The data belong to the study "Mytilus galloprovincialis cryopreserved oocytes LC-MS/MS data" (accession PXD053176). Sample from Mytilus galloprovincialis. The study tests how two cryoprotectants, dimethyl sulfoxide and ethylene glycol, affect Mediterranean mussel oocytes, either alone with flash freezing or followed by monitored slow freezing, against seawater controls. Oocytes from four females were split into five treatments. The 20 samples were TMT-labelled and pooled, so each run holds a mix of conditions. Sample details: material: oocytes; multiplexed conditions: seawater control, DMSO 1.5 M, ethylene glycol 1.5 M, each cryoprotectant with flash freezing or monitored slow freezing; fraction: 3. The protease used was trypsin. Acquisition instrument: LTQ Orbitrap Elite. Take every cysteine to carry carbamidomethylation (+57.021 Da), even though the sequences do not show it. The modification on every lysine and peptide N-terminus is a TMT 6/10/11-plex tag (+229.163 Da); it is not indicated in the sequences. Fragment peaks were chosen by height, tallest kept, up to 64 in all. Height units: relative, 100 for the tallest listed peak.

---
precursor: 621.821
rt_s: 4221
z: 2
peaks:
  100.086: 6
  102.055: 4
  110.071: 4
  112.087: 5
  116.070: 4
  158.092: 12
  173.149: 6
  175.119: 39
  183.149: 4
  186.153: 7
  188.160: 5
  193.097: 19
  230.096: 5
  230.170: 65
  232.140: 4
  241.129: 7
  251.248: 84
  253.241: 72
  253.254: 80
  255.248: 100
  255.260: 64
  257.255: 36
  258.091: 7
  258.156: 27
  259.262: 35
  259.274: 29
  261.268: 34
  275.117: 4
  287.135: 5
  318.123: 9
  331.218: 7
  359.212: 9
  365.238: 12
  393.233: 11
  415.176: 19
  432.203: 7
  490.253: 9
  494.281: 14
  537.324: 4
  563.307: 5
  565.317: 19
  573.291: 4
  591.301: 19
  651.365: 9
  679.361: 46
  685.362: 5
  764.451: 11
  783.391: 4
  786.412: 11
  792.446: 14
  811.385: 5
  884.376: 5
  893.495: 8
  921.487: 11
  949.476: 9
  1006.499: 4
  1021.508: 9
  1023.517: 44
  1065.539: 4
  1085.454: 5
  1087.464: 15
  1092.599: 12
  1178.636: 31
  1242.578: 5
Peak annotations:
102.055: imm E
112.087: imm R-NH3
158.092: y1-NH3
175.119: y1
230.170: cleaved tag
258.156: y2-CH4SO
365.238: a1
393.233: b1
494.281: b2
537.324: a3
565.317: b3
651.365: a4
679.361: b4
685.362: y6-CH4SO
764.451: a5
786.412: y7-CH4SO
792.446: b5
893.495: a6
921.487: b6
Proposed sequence: YTANLEM(ox)R
Confidence in the match: near certain
Formula: C50[13C]4H88N13[15N]O17S | Matched intensity: 27% | Protein: Vitellogenin domain-containing protein (MGAL_10B068583, A0A8B6DJL7) | Residues: 1751-1758 | Neutral mass: 1241.627 Da | Order not shown by the fragments: none